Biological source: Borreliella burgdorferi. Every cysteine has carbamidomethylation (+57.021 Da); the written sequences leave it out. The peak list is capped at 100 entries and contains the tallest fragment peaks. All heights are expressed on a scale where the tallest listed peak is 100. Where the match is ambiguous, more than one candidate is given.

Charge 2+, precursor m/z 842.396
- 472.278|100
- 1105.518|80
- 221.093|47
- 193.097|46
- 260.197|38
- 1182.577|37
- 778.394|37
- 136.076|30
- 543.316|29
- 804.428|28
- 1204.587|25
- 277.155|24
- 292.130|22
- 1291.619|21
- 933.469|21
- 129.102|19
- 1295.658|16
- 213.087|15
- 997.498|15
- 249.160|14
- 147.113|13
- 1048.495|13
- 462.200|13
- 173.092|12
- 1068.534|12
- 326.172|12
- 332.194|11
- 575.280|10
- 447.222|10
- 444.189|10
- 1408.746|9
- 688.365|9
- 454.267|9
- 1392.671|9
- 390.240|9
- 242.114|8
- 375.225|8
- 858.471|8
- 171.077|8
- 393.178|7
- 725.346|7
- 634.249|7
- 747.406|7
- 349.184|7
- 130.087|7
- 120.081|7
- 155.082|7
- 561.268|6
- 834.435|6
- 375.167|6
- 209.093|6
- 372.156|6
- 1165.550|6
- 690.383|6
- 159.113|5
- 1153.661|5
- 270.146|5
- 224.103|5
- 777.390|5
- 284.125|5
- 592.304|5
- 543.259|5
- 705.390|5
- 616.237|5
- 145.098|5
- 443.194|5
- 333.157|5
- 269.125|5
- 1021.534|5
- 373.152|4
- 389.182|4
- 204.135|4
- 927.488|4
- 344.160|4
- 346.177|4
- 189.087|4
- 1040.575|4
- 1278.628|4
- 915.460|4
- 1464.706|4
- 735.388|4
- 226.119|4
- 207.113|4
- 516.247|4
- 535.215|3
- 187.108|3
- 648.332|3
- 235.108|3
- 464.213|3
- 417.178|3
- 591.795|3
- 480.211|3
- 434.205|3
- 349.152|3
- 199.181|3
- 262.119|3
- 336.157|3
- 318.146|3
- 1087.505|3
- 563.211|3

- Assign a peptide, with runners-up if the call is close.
  GYATSVGDEGGFAPN[Deamidated]LK
Confidence: 99%
Also possible: none

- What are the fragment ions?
  imm(F) at 120.081, y1-H2O at 129.102, y1-NH3 at 130.087, imm(Y) at 136.076, internal AT-CO at 145.098, y1 at 147.113, internal AT-H2O at 155.082, internal SV-CO at 159.113, internal TS-H2O at 171.077, internal AT at 173.092, internal SV at 187.108, internal TS at 189.087, a2 at 193.097, internal YA-CO at 207.113, internal PN[Deamidated] at 213.087, b2 at 221.093, internal YA at 235.108, y2 at 260.197, internal GGF at 262.119, internal APN[Deamidated] at 284.125, b3 at 292.130, internal YAT-H2O at 318.146, internal PN[Deamidated]L at 326.172, internal GGFA at 333.157, internal YAT at 336.157, b4-H2O at 375.167, y3 at 375.225, b4 at 393.178, y4-H2O at 454.267, b5-H2O at 462.200, y4 at 472.278, b5 at 480.211, y5 at 543.316, b6-H2O at 561.268, y6 at 690.383, y7 at 747.406, y8 at 804.428, y9-H2O at 915.460, y9 at 933.469, y10 at 1048.495, y11-H2O at 1087.505, y11 at 1105.518, y12 at 1204.587, y13 at 1291.619, y14 at 1392.671

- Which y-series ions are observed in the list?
  y1, y2, y3, y4, y5, y6, y7, y8, y9, y10, y11, y12, y13 and y14.

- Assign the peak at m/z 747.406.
  m/z 747.406, ion y7, the last 7 residues (GFAPNLK), charge 1+.